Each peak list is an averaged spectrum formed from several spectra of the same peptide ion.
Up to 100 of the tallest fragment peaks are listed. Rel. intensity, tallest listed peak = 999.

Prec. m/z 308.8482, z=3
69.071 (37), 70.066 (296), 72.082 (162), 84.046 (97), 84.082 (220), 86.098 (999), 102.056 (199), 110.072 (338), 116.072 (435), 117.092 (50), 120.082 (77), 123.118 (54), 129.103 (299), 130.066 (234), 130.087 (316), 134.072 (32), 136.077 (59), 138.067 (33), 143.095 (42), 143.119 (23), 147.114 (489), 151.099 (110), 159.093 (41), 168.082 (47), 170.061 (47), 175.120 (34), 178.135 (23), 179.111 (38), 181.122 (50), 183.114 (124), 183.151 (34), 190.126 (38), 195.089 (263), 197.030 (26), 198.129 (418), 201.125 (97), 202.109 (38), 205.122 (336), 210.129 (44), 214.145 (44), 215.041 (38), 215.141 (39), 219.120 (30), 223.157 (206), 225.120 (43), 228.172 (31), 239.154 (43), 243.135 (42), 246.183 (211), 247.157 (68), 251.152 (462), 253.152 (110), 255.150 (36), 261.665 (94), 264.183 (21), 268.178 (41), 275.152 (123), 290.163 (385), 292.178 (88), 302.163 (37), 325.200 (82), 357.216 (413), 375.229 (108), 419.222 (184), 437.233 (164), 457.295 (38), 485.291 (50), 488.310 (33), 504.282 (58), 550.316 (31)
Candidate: HLWLEVK
How sure: 99%
Modified residues: none | Molecular formula: C45H69N11O10 | Monoisotopic mass: 923.5229 Da | Taxon: Escherichia coli | Residues whose order the peaks leave open: H1-L2
Interpreted peaks: 147.114 [y1], 246.183 [y2], 375.229 [y3], 488.310 [y4], 251.152 [b2], 437.233 [b3], 219.120 [b3^2], 550.316 [b4], 129.103 [y1-18], 130.087 [y1-17], 228.172 [y2-18], 357.216 [y3-18], 179.111 [y3-18^2], 419.222 [b3-18], 223.157 [a2], 215.141 [int(LE-28)], 225.120 [int(LE-18)], 243.135 [int(LE)], 72.082 [immonium V], 84.046 [immonium E-18], 84.082 [immonium K-17], 86.098 [immonium L/I], 102.056 [immonium E], 110.072 [immonium H], 159.093 [immonium W]

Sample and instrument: Organism of origin: Escherichia coli. Fragmentation mode: HCD.